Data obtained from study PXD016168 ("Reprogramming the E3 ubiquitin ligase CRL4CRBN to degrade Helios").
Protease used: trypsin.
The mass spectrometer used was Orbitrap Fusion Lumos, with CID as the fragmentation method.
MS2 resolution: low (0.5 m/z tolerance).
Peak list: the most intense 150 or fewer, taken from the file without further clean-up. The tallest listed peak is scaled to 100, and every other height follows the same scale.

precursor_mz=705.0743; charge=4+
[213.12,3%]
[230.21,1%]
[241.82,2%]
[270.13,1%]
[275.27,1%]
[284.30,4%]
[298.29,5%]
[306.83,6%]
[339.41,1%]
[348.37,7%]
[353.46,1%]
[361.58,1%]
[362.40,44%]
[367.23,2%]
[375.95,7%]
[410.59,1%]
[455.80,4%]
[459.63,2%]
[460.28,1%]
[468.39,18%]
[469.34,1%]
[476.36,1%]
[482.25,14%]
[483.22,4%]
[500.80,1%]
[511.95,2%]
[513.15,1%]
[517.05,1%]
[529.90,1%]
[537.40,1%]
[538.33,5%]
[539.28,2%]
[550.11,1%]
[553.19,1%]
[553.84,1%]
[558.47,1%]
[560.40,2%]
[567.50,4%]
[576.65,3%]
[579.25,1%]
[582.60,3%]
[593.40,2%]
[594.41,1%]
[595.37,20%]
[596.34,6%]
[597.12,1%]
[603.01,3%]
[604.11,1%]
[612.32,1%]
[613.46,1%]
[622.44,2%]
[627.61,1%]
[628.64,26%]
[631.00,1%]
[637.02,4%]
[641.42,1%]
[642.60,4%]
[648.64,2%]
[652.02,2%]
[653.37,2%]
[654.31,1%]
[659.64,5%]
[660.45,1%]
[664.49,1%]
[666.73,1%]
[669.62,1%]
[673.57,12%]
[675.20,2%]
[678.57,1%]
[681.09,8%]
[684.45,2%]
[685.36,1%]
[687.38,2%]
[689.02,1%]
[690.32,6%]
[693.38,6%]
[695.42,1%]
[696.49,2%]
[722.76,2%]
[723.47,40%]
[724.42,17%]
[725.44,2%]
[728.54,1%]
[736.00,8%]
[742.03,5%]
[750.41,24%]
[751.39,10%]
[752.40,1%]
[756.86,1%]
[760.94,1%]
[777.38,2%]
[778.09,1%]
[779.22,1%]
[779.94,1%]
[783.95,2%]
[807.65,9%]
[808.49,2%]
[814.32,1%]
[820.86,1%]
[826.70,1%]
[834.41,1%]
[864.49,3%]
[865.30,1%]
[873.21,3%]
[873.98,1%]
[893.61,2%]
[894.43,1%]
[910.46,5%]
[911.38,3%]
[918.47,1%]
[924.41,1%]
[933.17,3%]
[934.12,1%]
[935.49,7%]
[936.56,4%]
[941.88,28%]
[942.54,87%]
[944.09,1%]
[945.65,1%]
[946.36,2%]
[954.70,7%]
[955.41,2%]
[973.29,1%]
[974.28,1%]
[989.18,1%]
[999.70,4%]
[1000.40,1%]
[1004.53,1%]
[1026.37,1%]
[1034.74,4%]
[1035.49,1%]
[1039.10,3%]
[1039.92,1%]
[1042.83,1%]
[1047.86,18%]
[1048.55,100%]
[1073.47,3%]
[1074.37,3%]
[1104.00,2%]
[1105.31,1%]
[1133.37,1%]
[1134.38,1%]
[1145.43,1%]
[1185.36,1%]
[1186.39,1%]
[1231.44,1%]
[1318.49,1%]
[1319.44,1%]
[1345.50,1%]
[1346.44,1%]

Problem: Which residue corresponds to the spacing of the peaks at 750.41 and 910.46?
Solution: The gap is 160.05, which matches cysteine (C) with carbamidomethylation, residue mass 160.03.

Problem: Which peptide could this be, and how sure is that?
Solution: (tmt)-HDLQPDPGDGTHSSAYC(cam)PDYTVR (confidence 99%)

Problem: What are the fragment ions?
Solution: {"362.40": "b4 2+", "723.47": "b4", "941.88": "y17 2+", "628.64": "y17 3+", "750.41": "y6", "595.37": "b3", "468.39": "b6 2+", "1047.86": "y19 2+", "724.42": "b4 M+1", "482.25": "b2", "673.57": "b11-NH3 2+", "751.39": "y6 M+1", "807.65": "y14 2+", "954.70": "b16 2+", "935.49": "b6", "596.34": "b3 M+1", "298.29": "b3 2+", "910.46": "y7", "538.33": "y4", "936.56": "b6 M+1", "455.80": "y7 2+", "483.22": "b2 M+1", "1073.47": "y8", "911.38": "y7 M+1", "603.01": "b9 2+", "893.61": "y16 2+", "367.23": "b1", "539.28": "y4 M+1"}

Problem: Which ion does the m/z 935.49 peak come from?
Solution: m/z 935.49: b6, the first 6 residues (HDLQPD), charge 1+.

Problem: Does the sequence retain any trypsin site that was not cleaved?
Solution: None were missed.

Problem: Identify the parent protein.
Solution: Metal transporter CNNM3 (CNNM3, Q8NE01), residues 609 to 631.